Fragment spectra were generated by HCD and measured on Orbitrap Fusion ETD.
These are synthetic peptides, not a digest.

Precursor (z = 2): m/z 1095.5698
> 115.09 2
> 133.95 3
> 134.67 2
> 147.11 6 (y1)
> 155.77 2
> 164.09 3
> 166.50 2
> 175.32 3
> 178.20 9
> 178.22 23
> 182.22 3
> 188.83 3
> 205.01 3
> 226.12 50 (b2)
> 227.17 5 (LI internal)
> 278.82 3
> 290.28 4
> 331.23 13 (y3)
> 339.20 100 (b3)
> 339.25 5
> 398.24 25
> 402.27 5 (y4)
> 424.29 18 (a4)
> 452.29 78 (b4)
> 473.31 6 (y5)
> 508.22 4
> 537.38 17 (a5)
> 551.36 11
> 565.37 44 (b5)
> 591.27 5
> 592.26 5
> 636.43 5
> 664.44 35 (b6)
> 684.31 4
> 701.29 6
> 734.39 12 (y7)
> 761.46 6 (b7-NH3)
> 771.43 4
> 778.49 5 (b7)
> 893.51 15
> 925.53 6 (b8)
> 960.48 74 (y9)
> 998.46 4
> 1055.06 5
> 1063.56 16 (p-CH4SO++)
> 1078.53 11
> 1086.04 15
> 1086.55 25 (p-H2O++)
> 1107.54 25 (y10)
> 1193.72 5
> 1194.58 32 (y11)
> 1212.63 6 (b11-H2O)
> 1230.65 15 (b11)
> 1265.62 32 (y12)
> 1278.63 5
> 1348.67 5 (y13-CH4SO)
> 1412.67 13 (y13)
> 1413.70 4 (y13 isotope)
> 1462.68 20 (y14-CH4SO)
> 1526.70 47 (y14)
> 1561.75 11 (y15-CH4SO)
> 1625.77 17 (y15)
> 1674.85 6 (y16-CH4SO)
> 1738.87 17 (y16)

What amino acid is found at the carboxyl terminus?
It is lysine (K).

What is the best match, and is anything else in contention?
PQLILVNM(+15.99)ASFPEC(+57.02)TAAAIK (prob. 0.99)

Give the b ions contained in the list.
b2, b3, b4, b5, b6, b7, b8 and b11.